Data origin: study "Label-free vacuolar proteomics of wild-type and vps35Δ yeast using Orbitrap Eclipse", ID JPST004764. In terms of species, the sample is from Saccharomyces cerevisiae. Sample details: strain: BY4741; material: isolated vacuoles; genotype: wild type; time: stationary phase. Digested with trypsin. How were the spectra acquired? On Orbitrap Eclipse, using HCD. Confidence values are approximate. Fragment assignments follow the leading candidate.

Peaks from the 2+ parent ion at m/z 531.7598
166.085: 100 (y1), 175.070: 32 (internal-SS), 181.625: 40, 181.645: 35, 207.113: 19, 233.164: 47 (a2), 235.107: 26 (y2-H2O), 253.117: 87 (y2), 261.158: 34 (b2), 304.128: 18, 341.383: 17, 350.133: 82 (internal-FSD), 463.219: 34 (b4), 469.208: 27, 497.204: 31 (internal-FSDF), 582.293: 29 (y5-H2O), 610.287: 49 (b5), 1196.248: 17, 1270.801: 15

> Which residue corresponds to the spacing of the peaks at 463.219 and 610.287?
Gap: 147.068 | Match: phenylalanine (F) | Residue mass: 147.068

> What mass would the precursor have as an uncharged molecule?
Take the m/z, subtract 1.00728, multiply what remains by 2, and you get 1061.505 Da.

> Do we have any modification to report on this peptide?
No modifications to list.

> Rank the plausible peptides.
#1 IFSDFISSF, 0.99

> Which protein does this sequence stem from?
FAS1 domain-containing protein YLR001C (YLR001C, Q07895), residues 184 to 192.

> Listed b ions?
b2, b4 and b5.

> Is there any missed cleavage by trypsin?
Zero.